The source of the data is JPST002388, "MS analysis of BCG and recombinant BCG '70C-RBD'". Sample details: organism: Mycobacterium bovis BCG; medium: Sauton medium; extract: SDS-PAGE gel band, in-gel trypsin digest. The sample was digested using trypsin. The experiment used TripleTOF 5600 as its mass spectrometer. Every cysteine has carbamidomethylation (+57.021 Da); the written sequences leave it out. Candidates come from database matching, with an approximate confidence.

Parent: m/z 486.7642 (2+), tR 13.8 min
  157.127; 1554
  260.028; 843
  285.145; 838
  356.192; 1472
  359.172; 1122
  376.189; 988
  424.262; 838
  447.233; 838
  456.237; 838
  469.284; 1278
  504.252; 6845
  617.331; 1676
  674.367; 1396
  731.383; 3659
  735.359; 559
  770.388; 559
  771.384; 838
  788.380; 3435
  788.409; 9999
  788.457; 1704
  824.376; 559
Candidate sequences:
* ALGGGLGANSR - 0.99
Molecular formula: C39H69N15O14
Theoretical neutral mass: 971.5148 Da
Share of listed intensity explained: 73%
Bonds covered: 7 of 10
Neutral mass: 971.514 Da
Peak labels:
ion	m/z
y3	376.189
y4	447.233
y5	504.252
y6	617.331
y7	674.367
y8	731.383
y9	788.409
b5	356.192
b6	469.284
y3-NH3	359.172
y9-H2O	770.388
y9-NH3	771.384